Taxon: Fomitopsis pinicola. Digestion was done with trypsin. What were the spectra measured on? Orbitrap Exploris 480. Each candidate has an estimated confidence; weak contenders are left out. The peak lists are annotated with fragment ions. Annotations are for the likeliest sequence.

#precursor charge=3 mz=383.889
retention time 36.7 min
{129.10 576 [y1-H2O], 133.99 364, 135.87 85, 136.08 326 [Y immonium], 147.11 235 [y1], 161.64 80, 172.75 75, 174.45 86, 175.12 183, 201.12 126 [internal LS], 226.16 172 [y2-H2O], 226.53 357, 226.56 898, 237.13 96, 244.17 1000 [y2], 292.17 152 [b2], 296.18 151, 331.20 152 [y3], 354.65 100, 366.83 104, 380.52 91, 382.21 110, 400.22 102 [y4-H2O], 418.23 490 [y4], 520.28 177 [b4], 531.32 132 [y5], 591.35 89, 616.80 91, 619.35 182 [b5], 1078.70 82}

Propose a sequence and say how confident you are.
YKIDVLSSPK, probability 0.99

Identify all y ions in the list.
y1, y2, y3, y4 and y5.

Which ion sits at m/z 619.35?
m/z: 619.35 | Ion: b5 | Description: the first 5 residues (YKIDV), charge 1+